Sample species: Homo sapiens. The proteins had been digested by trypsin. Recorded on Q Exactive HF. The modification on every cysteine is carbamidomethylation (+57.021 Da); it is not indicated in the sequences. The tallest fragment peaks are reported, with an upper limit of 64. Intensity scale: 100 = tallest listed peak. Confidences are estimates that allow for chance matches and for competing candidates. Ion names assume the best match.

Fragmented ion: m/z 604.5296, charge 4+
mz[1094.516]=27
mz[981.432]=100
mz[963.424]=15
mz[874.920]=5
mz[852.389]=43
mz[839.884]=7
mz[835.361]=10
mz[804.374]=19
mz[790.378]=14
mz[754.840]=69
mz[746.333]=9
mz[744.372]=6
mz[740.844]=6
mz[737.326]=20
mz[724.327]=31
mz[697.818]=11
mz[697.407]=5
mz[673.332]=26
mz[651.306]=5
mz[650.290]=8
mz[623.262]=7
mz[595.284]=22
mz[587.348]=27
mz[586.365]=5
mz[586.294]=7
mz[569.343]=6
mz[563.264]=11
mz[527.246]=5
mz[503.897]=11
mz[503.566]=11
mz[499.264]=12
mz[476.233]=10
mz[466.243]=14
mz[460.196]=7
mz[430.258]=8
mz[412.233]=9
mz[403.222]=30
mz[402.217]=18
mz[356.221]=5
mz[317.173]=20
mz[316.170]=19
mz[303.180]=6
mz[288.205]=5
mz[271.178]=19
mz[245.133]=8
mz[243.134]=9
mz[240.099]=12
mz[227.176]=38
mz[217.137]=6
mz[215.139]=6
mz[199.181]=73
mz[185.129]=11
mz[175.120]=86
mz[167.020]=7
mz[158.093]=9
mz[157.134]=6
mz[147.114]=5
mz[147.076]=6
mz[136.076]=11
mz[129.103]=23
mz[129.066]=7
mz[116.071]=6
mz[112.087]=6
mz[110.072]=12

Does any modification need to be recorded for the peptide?
Yes. Present: cyclisation to pyroglutamate on the N-terminus and oxidation on M20.

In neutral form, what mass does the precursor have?
By the relation M = (m/z − 1.00728) × 4, M is 2414.089 Da.

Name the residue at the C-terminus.
Arginine, i.e. R.

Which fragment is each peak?
175.120 is y1+ +R; 476.233 is y4+ +GPM(+15.99); 563.264 is y5+ +S; 650.290 is y6+ +S; 737.326 is y7+ +S; 460.196 is b4+; 623.262 is b5+ +Y; 697.818 is b11++; 754.840 is b12++ +N; 503.566 is b12+++; 804.374 is b13++ +V; 839.884 is b14++ +A; 158.093 is y1-NH3+; 412.233 is y4-CH4SO+; 499.264 is y5-CH4SO+; 586.294 is y6-CH4SO+; 673.332 is y7-CH4SO+; 744.372 is y8-CH4SO+; 746.333 is b12-NH3++; 110.072 is imm(H); 112.087 is imm(R-NH3); 136.076 is imm(Y); 503.897 is b12+++ isotope

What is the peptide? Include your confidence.
(-17.03)-QPHNYYSHRVENVASSSGPM(+15.99)R [almost certain, 99%]

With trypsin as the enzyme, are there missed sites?
Cleavage was missed after R9, for a total of 1.

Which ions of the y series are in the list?
y1, y4, y5, y6 and y7.

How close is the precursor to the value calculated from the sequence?
m/z (calc) = 604.5278; error = +2.9 ppm.